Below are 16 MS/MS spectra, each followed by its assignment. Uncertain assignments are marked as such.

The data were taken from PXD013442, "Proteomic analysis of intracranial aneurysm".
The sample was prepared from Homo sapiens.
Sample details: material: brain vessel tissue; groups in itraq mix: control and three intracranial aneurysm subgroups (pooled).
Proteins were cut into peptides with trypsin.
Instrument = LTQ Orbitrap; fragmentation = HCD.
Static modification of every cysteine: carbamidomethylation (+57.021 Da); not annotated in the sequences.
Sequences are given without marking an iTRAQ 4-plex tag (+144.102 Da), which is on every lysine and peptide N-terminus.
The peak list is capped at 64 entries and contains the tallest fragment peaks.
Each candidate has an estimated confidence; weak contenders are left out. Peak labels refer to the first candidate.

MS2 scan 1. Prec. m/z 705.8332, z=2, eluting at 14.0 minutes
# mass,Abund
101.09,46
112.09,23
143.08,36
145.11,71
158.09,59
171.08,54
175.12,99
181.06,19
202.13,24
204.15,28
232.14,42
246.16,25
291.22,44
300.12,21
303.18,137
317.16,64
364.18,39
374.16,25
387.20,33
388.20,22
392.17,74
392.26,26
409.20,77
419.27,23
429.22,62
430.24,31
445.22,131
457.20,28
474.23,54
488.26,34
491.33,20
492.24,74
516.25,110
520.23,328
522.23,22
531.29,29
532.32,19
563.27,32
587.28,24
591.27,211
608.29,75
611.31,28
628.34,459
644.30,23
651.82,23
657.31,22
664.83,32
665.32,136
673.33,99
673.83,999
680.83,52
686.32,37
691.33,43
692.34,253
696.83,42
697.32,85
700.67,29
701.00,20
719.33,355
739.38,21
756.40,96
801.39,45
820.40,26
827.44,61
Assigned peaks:
112.09 → imm. R-NH3
145.11 → tag ion
158.09 → y1-NH3
175.12 → y1
204.15 → a1
232.14 → b1
246.16 → y2
364.18 → a2
374.16 → b2-H2O
392.17 → b2
430.24 → y4-CH4SO
492.24 → a3
520.23 → b3
531.29 → y5-CH4SO
563.27 → a4
591.27 → b4
628.34 → y6-CH4SO
673.83 → prec-CH4SO^2
691.33 → a5
692.34 → y6
696.83 → prec-H2O^2
697.32 → prec-NH3^2
719.33 → b5
756.40 → y7-CH4SO
820.40 → y7
827.44 → y8-CH4SO
Putative peptide: SCQAQPTTM(ox)AR [near certain, 99%]

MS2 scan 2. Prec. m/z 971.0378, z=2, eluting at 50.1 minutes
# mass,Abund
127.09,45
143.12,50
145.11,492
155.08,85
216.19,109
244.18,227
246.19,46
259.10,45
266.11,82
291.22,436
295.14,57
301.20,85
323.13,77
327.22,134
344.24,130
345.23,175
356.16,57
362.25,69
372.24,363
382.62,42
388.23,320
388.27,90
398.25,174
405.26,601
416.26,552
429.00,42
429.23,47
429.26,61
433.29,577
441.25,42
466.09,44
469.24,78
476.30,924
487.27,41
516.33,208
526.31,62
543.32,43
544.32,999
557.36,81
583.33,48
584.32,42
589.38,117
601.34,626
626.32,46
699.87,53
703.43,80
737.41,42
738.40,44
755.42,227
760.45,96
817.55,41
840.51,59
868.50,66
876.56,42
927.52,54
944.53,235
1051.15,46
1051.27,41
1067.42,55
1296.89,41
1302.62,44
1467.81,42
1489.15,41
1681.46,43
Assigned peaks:
127.09 → int. GP-CO
155.08 → int. GP
216.19 → a1
244.18 → b1
291.22 → y1
327.22 → b2-H2O
345.23 → b2
356.16 → int. PSGN
388.23 → y2-NH3
388.27 → a3
398.25 → b3-H2O
405.26 → y2
416.26 → b3
476.30 → y3
516.33 → a4
526.31 → b4-H2O
544.32 → b4
583.33 → b5-H2O
584.32 → b5-NH3
589.38 → y4
601.34 → b5
703.43 → y5
737.41 → b7-H2O
738.40 → b7-NH3
755.42 → b7
760.45 → y6
840.51 → a8
868.50 → b8
944.53 → y8
Putative peptide: VTAQGPGLEPSGNIANK [near certain, 99%]

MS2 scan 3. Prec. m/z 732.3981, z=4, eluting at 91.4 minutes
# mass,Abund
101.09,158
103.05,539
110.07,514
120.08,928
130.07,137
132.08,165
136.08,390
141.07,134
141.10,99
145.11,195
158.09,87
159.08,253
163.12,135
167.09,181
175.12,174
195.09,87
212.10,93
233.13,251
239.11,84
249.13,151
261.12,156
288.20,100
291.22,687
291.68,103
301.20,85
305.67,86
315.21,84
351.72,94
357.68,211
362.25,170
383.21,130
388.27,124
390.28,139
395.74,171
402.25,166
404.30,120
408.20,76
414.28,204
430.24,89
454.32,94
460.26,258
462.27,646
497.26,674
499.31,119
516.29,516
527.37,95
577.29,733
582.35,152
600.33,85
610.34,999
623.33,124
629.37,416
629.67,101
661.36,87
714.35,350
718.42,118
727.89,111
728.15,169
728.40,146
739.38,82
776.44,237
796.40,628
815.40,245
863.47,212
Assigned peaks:
110.07 → imm. H
136.08 → imm. Y
145.11 → tag ion
158.09 → y1-NH3
175.12 → y1
288.20 → y2
357.68 → y6^2
395.74 → b4^2
408.20 → y7^2
460.26 → b5^2
462.27 → y4
577.29 → y5
714.35 → y6
718.42 → b8^2
727.89 → prec-H2O^4
728.15 → prec-NH3^4
728.40 → prec-NH3^4 M+1
815.40 → y7
Putative peptide: KMLEEIMKYEASILTHDSSIR [near certain, 99%]

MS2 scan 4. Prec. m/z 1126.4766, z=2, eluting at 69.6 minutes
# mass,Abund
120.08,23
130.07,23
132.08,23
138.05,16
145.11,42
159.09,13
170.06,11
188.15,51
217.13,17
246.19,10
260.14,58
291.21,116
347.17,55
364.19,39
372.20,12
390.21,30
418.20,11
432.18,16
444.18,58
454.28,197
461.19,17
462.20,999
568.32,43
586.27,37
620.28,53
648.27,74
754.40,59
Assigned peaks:
120.08 → imm. F
145.11 → tag ion
159.09 → imm. W
260.14 → b1
291.21 → y1
347.17 → b2
444.18 → b3-H2O
454.28 → y2
462.20 → b3
568.32 → y3
620.28 → a4
648.27 → b4
754.40 → y4
Putative peptide: DSDWPFCSDEDWNYK [near certain, 99%]

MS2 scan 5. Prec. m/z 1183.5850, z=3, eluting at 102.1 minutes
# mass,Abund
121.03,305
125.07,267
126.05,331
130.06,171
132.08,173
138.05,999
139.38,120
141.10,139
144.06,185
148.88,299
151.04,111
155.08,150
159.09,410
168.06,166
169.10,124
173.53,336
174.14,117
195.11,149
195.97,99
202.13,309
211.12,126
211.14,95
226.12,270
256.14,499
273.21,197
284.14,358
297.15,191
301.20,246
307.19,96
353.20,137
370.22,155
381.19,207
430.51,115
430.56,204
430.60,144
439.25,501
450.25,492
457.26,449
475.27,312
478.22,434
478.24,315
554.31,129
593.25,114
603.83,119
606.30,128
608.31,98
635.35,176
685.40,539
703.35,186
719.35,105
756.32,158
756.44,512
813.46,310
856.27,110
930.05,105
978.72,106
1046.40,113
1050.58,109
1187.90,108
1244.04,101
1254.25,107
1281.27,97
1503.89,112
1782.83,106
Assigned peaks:
159.09 → imm. W
174.14 → a1
202.13 → b1
226.12 → int. AGP
273.21 → a2
301.20 → b2
370.22 → b3-H2O
381.19 → int. PPW
457.26 → b4-H2O
475.27 → b4
478.22 → y4
554.31 → b5-H2O
593.25 → y5
606.30 → int. PPWPQ
685.40 → b6
756.32 → y6
756.44 → b7
813.46 → b8
Putative peptide: GVSSPIAGPAQPPPWPQPAPWSQPAFYDSSER [very likely, 90%]

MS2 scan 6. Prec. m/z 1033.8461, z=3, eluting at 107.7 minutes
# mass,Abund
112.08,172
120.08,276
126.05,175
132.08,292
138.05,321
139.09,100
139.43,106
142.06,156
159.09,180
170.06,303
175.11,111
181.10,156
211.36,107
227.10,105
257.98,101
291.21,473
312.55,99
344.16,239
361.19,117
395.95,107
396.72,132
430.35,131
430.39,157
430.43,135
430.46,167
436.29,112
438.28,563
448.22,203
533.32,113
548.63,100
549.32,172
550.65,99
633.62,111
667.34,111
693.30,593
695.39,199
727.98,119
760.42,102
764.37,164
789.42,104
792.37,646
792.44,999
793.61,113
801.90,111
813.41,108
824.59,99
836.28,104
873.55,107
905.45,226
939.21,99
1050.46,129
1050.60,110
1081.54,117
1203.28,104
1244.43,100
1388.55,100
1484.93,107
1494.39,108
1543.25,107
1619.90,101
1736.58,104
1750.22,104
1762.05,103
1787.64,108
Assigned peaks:
120.08 → imm. F
291.21 → y1
396.72 → y5^2
438.28 → y2
448.22 → b3
549.32 → y3-NH3
693.30 → b5
695.39 → y4
764.37 → a6
792.37 → b6
792.44 → y5
905.45 → b7
Putative peptide: SSEMNVLIPTEGGDFNEFPVPEQFK [very likely, 90%]

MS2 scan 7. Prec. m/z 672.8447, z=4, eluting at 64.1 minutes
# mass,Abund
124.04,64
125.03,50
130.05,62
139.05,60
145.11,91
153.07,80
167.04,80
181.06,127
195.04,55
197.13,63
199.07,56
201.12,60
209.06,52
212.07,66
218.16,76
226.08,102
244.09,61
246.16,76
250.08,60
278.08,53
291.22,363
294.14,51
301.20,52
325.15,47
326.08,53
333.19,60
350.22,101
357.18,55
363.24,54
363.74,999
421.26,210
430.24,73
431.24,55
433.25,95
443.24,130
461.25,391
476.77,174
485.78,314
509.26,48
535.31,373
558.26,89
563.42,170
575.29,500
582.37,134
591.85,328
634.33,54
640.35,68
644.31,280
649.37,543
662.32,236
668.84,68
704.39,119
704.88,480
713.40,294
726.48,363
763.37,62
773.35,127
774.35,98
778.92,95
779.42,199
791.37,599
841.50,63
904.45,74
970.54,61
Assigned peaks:
145.11 → tag ion
218.16 → a1
244.09 → int. QD
246.16 → b1
291.22 → y1
333.19 → b2
357.18 → int. ELN
363.74 → y3^2
421.26 → y4^2
443.24 → b3-H2O
461.25 → b3
476.77 → y5-H2O^2
485.78 → y5^2
535.31 → y6^2
558.26 → b4-NH3
563.42 → y2
575.29 → b4
591.85 → y7^2
634.33 → a5
644.31 → b5-H2O
649.37 → y8^2
662.32 → b5
704.39 → y9-H2O^2
704.88 → y9-NH3^2
713.40 → y9^2
726.48 → y3
763.37 → a6
773.35 → b6-H2O
774.35 → b6-NH3
778.92 → y10^2
791.37 → b6
841.50 → y4
904.45 → b7
970.54 → y5
Putative peptide: TSQNSELNNMQDLVEDYKK [near certain, 99%]

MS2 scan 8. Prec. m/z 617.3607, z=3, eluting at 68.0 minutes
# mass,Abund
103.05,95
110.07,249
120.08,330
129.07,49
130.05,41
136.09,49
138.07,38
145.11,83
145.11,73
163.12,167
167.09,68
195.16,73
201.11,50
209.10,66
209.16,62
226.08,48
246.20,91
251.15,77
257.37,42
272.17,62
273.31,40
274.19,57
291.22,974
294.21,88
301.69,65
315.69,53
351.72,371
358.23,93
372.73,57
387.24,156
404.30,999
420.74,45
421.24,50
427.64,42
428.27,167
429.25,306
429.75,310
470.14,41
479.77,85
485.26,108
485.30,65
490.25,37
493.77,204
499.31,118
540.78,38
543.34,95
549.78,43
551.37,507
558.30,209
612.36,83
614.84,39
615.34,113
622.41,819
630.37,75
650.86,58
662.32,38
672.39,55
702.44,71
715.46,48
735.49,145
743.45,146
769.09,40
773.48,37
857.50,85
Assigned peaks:
120.08 → imm. F
145.11 → tag ion
272.17 → b3^2
274.19 → y1-NH3
291.22 → y1
315.69 → b4^2
404.30 → y2
420.74 → b6-NH3^2
429.25 → b6^2
429.75 → b6^2 M+1
485.26 → b7-NH3^2
493.77 → b7^2
543.34 → b3
549.78 → b8-NH3^2
551.37 → y3
558.30 → b8^2
612.36 → b4-H2O
614.84 → b9^2
622.41 → y4
630.37 → b4
715.46 → a5
735.49 → y5
743.45 → b5
857.50 → b6
Putative peptide: RIESLNEEIAFLK [near certain, 99%]

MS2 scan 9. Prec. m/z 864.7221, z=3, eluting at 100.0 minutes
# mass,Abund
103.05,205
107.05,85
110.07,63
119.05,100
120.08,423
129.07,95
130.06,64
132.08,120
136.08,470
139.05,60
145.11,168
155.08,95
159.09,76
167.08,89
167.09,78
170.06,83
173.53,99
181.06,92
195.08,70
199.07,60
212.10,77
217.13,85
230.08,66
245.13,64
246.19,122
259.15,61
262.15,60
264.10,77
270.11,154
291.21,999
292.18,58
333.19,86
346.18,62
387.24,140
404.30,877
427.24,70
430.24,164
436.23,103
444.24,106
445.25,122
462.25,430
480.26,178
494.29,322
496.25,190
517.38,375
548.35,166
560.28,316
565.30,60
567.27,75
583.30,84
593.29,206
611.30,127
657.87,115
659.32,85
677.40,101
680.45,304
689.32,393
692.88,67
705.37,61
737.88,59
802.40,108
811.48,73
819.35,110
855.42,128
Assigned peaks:
120.08 → imm. F
136.08 → imm. Y
145.11 → tag ion
245.13 → y2-NH3
262.15 → y2
270.11 → int. PGD
292.18 → b1
333.19 → y3
462.25 → b3-H2O
480.26 → b3
496.25 → y4
583.30 → a4
593.29 → b4-H2O
611.30 → b4
659.32 → y5
819.35 → y6
855.42 → b6
Putative peptide: FSTMPFLYCNPGDVCYYASR [very likely, 90%]

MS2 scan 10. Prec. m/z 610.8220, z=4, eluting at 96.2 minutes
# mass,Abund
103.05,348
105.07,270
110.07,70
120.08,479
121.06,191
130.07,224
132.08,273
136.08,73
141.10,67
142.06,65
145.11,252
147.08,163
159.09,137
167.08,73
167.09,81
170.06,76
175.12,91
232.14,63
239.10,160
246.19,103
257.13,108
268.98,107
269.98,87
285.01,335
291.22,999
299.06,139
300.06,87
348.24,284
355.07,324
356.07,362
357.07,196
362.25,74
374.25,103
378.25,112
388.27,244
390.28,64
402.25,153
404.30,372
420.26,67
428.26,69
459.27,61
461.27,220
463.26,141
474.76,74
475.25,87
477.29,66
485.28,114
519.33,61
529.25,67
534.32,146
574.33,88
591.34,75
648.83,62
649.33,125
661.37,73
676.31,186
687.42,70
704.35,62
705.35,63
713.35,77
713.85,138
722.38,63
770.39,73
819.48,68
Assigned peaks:
145.11 → tag ion
159.09 → imm. W
291.22 → y1
461.27 → y5^2
463.26 → y3
529.25 → b4-H2O
648.83 → y8^2
676.31 → b5
704.35 → y9-H2O^2
713.35 → y9^2
Putative peptide: M(ox)GPTELLIEMEDWKGDK [very likely, 90%]

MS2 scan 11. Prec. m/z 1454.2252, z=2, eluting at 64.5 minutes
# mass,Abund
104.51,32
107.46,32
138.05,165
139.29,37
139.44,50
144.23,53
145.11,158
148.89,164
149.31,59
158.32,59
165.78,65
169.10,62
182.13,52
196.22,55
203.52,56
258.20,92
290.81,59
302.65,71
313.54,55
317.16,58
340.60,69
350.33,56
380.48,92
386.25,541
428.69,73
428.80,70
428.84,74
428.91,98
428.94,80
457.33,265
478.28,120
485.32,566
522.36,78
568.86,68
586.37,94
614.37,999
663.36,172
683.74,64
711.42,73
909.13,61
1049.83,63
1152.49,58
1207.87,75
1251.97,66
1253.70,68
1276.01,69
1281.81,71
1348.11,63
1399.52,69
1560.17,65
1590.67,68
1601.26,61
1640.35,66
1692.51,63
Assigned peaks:
169.10 → int. PA
258.20 → b1
386.25 → b2
457.33 → a3
478.28 → y4
485.32 → b3
586.37 → a4
614.37 → b4
663.36 → y6
711.42 → b5
Putative peptide: LQVEPAVDTSGVQCYGPGIEGQGVFR [very likely, 90%]

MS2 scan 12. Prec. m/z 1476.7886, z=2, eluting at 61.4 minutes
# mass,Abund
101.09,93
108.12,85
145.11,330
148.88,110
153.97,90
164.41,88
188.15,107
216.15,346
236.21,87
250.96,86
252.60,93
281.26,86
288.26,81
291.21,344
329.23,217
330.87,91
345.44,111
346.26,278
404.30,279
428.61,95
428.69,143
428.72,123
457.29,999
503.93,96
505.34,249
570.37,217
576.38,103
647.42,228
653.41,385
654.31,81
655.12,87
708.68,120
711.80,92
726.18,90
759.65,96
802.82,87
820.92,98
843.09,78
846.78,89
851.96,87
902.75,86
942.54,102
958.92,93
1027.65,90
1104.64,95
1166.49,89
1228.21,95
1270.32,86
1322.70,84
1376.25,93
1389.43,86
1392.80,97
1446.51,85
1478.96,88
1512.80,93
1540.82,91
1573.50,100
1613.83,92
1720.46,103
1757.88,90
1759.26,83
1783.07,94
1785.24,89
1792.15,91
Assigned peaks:
145.11 → tag ion
188.15 → a1
216.15 → b1
291.21 → y1
329.23 → b2
404.30 → y2
457.29 → b3
505.34 → y3
570.37 → b4
576.38 → y4
647.42 → y5
653.41 → b5-H2O
Putative peptide: AIQLTYNPDESSKPNMIDAATLK [very likely, 90%]

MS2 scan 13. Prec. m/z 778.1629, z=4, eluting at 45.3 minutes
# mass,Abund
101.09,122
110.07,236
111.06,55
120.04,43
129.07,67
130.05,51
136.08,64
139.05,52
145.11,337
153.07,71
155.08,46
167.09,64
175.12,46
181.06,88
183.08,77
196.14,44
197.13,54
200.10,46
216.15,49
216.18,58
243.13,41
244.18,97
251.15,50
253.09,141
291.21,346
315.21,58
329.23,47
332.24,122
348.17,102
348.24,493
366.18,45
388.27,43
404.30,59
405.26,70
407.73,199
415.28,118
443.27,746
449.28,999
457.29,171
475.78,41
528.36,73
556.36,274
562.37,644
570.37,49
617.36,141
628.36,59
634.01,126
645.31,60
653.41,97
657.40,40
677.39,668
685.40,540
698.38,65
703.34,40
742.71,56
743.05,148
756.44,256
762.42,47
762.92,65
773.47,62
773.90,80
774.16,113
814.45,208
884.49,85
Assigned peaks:
145.11 → tag ion
216.15 → b1
291.21 → y1
315.21 → b2
348.24 → y2
449.28 → y3
698.38 → y10^2
762.92 → y11^2
773.90 → prec-NH3^4
774.16 → prec-NH3^4 M+1
Putative peptide: AVARDVWDTVGVGDEKIEDVM(ox)ATGK [likely, 65%] / something else [long shot, 35%]

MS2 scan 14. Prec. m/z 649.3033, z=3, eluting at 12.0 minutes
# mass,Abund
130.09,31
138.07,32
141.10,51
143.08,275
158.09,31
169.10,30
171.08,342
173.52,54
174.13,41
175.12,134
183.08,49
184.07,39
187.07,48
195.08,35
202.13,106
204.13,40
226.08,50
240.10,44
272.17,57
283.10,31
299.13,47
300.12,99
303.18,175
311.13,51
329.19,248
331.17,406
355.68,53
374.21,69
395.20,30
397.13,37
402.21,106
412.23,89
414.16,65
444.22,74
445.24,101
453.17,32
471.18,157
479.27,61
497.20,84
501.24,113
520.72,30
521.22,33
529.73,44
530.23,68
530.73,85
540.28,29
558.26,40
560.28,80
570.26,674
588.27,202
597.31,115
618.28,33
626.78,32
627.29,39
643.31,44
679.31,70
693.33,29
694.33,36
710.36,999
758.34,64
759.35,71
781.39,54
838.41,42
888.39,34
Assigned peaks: no assignments
Putative peptide: no reliable match

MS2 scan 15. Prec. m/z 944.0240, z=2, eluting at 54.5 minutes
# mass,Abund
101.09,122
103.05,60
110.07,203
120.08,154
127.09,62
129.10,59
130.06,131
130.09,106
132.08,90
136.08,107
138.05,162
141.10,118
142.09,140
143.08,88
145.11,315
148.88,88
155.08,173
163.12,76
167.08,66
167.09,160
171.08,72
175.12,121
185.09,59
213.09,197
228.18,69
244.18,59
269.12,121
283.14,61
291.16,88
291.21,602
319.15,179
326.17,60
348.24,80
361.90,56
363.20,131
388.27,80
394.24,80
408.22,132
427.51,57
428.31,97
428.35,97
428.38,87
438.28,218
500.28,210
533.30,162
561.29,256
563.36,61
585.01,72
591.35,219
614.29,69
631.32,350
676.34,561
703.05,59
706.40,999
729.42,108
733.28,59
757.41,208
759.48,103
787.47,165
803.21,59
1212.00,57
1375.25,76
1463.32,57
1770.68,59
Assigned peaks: no assignments
Putative peptide: none found

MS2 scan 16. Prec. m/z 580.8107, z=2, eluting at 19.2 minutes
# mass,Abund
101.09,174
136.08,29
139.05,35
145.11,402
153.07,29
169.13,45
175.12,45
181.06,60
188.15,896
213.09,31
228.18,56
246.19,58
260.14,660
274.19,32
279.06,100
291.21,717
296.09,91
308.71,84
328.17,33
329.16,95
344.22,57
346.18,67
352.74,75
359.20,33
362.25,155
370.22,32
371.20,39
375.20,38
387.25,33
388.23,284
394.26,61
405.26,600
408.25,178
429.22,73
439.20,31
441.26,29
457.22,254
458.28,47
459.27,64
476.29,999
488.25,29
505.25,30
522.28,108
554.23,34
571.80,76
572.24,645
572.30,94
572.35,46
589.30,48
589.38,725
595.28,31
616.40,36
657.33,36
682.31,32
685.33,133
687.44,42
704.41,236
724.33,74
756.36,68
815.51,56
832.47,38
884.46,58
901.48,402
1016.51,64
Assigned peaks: no assignments
Putative peptide: unidentified